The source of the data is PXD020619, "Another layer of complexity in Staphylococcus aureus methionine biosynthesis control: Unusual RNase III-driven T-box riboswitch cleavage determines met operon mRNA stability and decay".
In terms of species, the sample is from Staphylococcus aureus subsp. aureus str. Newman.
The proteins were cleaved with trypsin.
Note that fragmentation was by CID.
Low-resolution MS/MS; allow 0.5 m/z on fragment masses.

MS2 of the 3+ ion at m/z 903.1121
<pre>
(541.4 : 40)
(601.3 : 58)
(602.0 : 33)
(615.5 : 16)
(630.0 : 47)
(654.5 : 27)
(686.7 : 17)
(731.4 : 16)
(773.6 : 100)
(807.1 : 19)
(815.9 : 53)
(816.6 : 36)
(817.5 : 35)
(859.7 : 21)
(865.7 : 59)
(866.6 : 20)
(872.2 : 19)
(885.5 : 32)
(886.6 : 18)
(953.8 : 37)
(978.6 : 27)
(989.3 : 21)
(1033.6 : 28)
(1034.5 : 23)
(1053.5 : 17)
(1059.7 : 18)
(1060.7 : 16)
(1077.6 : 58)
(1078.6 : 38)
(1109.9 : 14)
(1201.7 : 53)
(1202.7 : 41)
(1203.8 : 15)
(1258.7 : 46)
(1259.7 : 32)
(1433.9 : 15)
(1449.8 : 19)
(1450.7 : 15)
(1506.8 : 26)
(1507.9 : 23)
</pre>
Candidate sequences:
1) YK(+8)ADESYLVGSDLGPAESYLNIER(+10) (prob. 90%)
Mods: a heavy SILAC label on K2 and a heavy SILAC label on R24; Elemental formula: C107[13C]12H181N23[15N]6O42; Theoretical neutral mass: 2706.3144 Da; Mass error: +0.0 ppm; Bond coverage: 9 of 23; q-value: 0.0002; Protein: Pyruvate carboxylase (pycA, A0A0H3JRU9); Position in protein: 45-68; Observed mass: 2706.314 Da
Interpreted peaks: y4 541.4, y5 654.5, y6 817.5, y8 1033.6, y10 1201.7, y10++ 601.3, y11 1258.7, y11++ 630.0, y12++ 686.7, y15++ 815.9, y16++ 865.7, b8 978.6, b9 1077.6, b13 1449.8, b14 1506.8, y15-H2O++ 807.1, b9-H2O 1059.7, y8 13C 1034.5, b9 13C 1078.6, y10 13C 1202.7, y11 13C 1259.7, b13 13C 1450.7, b14 13C 1507.9